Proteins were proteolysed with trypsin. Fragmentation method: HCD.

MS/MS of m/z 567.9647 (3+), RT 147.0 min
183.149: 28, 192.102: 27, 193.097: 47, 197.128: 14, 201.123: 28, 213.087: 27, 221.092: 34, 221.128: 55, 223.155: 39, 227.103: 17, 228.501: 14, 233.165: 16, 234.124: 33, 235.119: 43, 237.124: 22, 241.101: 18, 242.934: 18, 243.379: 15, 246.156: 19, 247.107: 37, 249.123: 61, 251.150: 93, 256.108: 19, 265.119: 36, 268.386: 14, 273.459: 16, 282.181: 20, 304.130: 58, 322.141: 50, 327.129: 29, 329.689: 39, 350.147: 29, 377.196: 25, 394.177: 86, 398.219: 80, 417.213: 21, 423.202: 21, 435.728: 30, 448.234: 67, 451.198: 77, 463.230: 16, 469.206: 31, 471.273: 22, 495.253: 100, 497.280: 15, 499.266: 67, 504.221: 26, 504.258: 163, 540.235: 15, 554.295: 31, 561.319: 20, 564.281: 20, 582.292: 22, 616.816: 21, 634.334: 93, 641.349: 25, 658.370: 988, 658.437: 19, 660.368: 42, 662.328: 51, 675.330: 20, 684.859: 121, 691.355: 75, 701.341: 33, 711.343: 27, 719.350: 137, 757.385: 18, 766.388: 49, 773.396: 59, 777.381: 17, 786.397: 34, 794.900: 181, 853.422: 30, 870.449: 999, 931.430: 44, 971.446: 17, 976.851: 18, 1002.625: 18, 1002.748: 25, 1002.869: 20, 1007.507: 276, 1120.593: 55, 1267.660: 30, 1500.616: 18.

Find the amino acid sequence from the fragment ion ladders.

Neutral precursor mass: 1700.872 Da, from m/z 567.9647 at charge 3+.

Series: y; read from: C-terminus; start: water plus a proton (19.018):
y2 246.156: +227.138 = possibly A + R, or L/I + N, or Q + V
y3 377.196: +131.040 = M
y4 448.234: +71.038 = A
y5 561.319: +113.085 = L/I
y6 658.370: +97.051 = P
y7 773.396: +115.026 = D
y8 870.449: +97.053 = P
y9 1007.507: +137.058 = H
y10 1120.593: +113.086 = L/I
y11 1267.660: +147.067 = F
Interval from the last y ion to the full peptide (MH+): 434.22 = a stretch of undetermined residues

From these steps alone: [434.22]FLHPDPLAM[227.138]. Read L as L or I.

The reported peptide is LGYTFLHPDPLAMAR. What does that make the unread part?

LGYT weighs 434.217, for the gap of 434.22.
AR weighs 227.138, for the gap of 227.138.
Whole peptide: calculated 1700.871 Da, measured 1700.872.

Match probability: 99%
Peaks accounted for: 246.156 [y2] | 377.196 [y3] | 448.234 [y4] | 561.319 [y5] | 658.370 [y6] | 329.689 [y6²⁺] | 773.396 [y7] | 870.449 [y8] | 435.728 [y8²⁺] | 1007.507 [y9] | 504.258 [y9²⁺] | 1120.593 [y10] | 1267.660 [y11] | 634.334 [y11²⁺] | 684.859 [y12²⁺] | 766.388 [y13²⁺] | 794.900 [y14²⁺] | 582.292 [b5] | 641.349 [y6-NH3] | 853.422 [y8-NH3] | 495.253 [y9-H2O²⁺] | 757.385 [y13-H2O²⁺] | 417.213 [b4-H2O] | 564.281 [b5-H2O] | 554.295 [a5] | 193.097 [int(GY-CO)] | 213.087 [int(PD)] | 221.092 [int(GY)] | 221.128 [int(TF-CO)] | 223.155 [int(LH-CO)] | 235.119 [int(HP)] | 237.124 [int(YT-CO)] | 247.107 [int(YT-H2O)] | 249.123 [int(TF)] | 251.150 [int(LH)] | 265.119 [int(YT)] | 282.181 [int(PLA)] | 304.130 [int(GYT-H2O)] | 322.141 [int(GYT)] | 350.147 [int(HPD)] | 398.219 [int(FLH)] | 463.230 [int(LHPD)] | 469.206 [int(GYTF)] | 499.266 [int(TFLH)]